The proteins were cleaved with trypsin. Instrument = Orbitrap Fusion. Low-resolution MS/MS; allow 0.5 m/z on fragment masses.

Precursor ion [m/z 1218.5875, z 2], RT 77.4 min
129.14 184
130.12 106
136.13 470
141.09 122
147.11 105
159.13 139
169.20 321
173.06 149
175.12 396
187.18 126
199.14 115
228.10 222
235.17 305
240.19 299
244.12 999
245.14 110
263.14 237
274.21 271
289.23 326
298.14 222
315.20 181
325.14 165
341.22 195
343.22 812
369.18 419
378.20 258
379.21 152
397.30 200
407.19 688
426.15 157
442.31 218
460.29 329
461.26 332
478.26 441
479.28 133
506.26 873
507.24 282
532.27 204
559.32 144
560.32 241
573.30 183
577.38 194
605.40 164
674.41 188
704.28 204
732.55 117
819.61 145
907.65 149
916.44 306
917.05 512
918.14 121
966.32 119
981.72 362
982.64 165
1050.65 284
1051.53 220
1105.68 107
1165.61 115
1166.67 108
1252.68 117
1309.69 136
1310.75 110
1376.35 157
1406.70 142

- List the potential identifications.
    YVDGAVPAAEGPGSDSSTTTLWVR (confidence 0.99)

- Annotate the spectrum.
  175.12: y1+ +R, 274.21: y2+ +V, 460.29: y3+ +W, 573.30: y4+ +L, 674.41: y5+ +T, 1050.65: y9+, 1165.61: y10+ +D, 1252.68: y11+ +S, 1309.69: y12+ +G, 1406.70: y13+ +P, 732.55: y14++ +G, 916.44: y18++, 263.14: b2+ +YV, 378.20: b3+ +D, 506.26: b5+ +GA, 605.40: b6+ +V, 442.31: y3-H2O+, 907.65: y18-H2O++, 235.17: a2+, 407.19: a4+, 478.26: a5+, 577.38: a6+, 159.13: Imm-W, 507.24: b5+ 13C, 1051.53: y9+ 13C, 1310.75: y12+ 13C

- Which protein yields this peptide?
  Acyl-CoA thioesterase (MSMEG_0580, A0QQ02), residues 145 to 168.

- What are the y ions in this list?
  y1, y2, y3, y4, y5, y9, y10, y11, y12, y13, y14 and y18.

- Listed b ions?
  b2, b3, b5 and b6.

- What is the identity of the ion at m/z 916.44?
  That's y18++ at m/z 916.44, in other words the last 18 residues (PAAEGPGSDSSTTTLWVR), charge 2+.